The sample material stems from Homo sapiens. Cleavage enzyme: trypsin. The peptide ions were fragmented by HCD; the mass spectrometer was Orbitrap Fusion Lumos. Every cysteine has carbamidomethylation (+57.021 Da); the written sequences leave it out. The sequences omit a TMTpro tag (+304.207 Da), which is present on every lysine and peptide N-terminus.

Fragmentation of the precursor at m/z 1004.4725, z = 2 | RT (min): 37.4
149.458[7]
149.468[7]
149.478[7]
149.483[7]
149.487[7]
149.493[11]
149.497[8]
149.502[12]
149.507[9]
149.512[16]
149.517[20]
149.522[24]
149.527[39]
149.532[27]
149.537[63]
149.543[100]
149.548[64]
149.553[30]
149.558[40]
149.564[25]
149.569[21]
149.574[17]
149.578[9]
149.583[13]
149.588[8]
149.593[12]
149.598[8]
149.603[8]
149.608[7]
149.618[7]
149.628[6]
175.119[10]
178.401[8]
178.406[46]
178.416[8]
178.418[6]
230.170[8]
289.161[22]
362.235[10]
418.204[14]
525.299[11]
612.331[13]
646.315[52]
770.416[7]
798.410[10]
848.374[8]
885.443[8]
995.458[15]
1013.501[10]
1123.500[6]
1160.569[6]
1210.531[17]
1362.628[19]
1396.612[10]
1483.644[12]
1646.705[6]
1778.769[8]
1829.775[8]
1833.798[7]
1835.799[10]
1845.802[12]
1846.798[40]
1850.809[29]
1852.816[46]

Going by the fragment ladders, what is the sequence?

The neutral mass calculated from the precursor m/z 1004.4725 and charge 2+ is 2006.930 Da.

y series, C-terminal residue first, counted from water plus a proton (19.018):
y1 175.119: +156.101 = R
y2 289.161: +114.042 = N
y3 418.204: +129.043 = E
y5 646.315: +228.111 = tentatively D + L/I, or E + V, or M + P, order unknown
y7 848.374: +202.059 = tentatively A + M, or D + S, order unknown
y9 1123.500: +275.126 = tentatively F + Q, order unknown
y10 1210.531: +87.031 = S
y11 1396.612: +186.081 = W
y12 1483.644: +87.032 = S
y13 1646.705: +163.061 = Y
Delta mass, final y ion to intact peptide (MH+): 361.23 = G with the terminal +304.21

Take a proton (1.007) as the start and read the b series from the N-terminus:
b1 362.235: +361.228 = G with the terminal +304.21
b2 525.299: +163.064 = Y
b3 612.331: +87.032 = S
b4 798.410: +186.079 = W
b5 885.443: +87.033 = S
b6 1013.501: +128.058 = Q
b7 1160.569: +147.068 = F
b9 1362.628: +202.059 = tentatively A + M, or D + S, order unknown

That gives GYSWSQF<202.059><228.111>ENR; these steps do not settle the rest.

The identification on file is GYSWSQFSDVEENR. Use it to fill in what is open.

Gap 202.059 -> SD (202.059)
Gap 228.111 -> VE (228.111)
Calculated mass 2006.929 Da; observed 2006.930 Da.

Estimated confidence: near certain
Matched peaks: 175.12 y1; 289.16 y2; 418.20 y3; 646.32 y5; 848.37 y7; 1123.50 y9; 1210.53 y10; 1396.61 y11; 1483.64 y12; 1646.71 y13; 362.24 b1; 525.30 b2; 612.33 b3; 798.41 b4; 885.44 b5; 1013.50 b6; 1160.57 b7; 1362.63 b9; 770.42 a4